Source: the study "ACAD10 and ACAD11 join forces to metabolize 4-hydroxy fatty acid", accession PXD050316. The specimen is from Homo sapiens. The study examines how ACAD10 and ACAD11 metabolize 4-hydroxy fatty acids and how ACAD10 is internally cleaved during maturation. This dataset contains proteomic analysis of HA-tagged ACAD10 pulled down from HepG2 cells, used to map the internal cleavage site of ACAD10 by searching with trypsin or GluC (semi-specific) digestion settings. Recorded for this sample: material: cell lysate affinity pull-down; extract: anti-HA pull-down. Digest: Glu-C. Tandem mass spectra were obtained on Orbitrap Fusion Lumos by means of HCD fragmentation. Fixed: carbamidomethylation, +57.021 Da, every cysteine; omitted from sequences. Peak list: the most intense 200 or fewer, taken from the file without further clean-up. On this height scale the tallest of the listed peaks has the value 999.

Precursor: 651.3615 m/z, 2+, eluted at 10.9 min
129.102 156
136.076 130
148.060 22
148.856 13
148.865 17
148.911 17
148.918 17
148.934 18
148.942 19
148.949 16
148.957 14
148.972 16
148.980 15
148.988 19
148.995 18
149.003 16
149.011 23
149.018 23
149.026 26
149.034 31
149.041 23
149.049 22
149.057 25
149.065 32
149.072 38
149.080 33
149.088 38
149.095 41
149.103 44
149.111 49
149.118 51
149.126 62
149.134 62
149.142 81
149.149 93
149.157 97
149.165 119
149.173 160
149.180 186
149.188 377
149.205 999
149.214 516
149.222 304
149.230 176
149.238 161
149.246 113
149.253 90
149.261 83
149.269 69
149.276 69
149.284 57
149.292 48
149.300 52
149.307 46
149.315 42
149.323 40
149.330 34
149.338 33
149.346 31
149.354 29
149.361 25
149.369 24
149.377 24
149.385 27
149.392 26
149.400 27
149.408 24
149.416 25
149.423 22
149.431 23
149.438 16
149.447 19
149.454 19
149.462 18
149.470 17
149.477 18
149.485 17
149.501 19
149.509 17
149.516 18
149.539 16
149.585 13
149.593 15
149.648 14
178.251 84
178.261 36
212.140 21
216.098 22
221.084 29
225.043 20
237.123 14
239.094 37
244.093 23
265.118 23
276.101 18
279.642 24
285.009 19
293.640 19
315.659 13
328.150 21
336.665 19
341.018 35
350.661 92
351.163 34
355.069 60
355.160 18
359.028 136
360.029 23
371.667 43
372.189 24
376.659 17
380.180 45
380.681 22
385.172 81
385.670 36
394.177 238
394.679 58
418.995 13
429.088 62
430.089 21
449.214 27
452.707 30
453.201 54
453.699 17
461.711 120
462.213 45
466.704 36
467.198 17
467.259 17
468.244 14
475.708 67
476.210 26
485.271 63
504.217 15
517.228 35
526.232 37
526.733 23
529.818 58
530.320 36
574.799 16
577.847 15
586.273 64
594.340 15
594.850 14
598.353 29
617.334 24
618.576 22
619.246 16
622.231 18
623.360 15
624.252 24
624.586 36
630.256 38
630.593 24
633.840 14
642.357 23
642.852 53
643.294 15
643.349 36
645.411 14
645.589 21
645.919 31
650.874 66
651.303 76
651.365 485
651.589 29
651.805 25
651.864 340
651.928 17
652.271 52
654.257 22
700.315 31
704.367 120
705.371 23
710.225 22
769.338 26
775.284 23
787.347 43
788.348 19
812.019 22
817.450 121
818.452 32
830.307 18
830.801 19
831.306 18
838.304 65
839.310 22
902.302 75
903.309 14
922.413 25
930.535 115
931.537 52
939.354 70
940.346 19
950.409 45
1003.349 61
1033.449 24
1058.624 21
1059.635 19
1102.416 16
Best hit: NEKLISGKRQE [90%]
Modifications: none | Monoisotopic mass: 1300.7099 Da | Mass error: -1.1 ppm | Explained intensity: 17% | Bond coverage: 7 of 10 | Protein's organism: Homo sapiens | Precursor neutral mass: 1300.708 Da | Residues whose order the peaks leave open: G7-Q10
Identified fragments: 148.060 y1, 216.098 a2, 244.093 b2, 355.160 b3-NH3, 372.189 b3, 467.259 b4-H2O, 468.244 b4-NH3, 485.271 b4, 529.818 y9²⁺, 530.320 y9²⁺+i, 594.340 y10²⁺, 598.353 b5, 617.334 y5, 642.357 precursor-H2O²⁺, 642.852 precursor-NH3²⁺, 643.349 precursor-NH3²⁺+i, 651.365 precursor²⁺, 651.864 precursor²⁺+i, 704.367 y6, 705.371 y6+i, 817.450 y7, 818.452 y7+i, 930.535 y8, 931.537 y8+i, 1058.624 y9, 1059.635 y9+i